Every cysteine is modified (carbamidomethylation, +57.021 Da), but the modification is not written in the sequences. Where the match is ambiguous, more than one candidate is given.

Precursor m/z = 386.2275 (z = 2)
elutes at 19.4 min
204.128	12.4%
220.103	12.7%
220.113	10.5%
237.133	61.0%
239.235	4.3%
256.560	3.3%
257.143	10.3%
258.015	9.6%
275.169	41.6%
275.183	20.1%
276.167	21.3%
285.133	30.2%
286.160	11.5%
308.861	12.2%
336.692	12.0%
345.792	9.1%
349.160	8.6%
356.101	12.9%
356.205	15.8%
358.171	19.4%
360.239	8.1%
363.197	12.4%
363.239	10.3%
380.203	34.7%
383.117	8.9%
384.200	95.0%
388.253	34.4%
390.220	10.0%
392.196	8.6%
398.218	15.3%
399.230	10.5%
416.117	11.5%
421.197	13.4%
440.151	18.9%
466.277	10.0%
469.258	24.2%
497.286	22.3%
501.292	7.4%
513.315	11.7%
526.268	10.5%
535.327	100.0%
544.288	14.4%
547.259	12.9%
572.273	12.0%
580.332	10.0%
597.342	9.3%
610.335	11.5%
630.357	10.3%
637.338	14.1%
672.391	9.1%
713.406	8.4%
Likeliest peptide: VHFIAGK
Confidence: 0.90
Could also be: none
Modified residues: none; Chemical formula: C37H58N10O8; Monoisotopic mass: 770.4439 Da; Precursor error: -4.5 ppm; Backbone bonds with an ion: 4 of 6; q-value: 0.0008; Protein: Chromosomal replication initiator protein DnaA (dnaA, B8GWW5)
Marked peaks:
204.128	12.4% = ?
220.103	12.7% = ?
220.113	10.5% = ?
237.133	61.0% = b2
239.235	4.3% = ?
256.560	3.3% = ?
257.143	10.3% = ?
258.015	9.6% = ?
275.169	41.6% = y3
275.183	20.1% = ?
276.167	21.3% = ?
285.133	30.2% = internal HF
286.160	11.5% = ?
308.861	12.2% = ?
336.692	12.0% = y6(2+)
345.792	9.1% = ?
349.160	8.6% = ?
356.101	12.9% = ?
356.205	15.8% = a3
358.171	19.4% = ?
360.239	8.1% = ?
363.197	12.4% = ?
363.239	10.3% = ?
380.203	34.7% = ?
383.117	8.9% = ?
384.200	95.0% = b3
388.253	34.4% = y4
390.220	10.0% = ?
392.196	8.6% = ?
398.218	15.3% = internal HFI
399.230	10.5% = ?
416.117	11.5% = ?
421.197	13.4% = ?
440.151	18.9% = ?
466.277	10.0% = ?
469.258	24.2% = ?
497.286	22.3% = b4
501.292	7.4% = ?
513.315	11.7% = ?
526.268	10.5% = ?
535.327	100.0% = y5
544.288	14.4% = ?
547.259	12.9% = ?
572.273	12.0% = ?
580.332	10.0% = ?
597.342	9.3% = ?
610.335	11.5% = ?
630.357	10.3% = ?
637.338	14.1% = ?
672.391	9.1% = ?
713.406	8.4% = ?

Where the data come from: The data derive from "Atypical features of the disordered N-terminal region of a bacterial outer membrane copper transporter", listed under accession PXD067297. The origin of the sample is Caulobacter vibrioides NA1000. Sample conditions: strain: NA1000; medium: PYE. Protease: trypsin. Spectra from timsTOF Pro.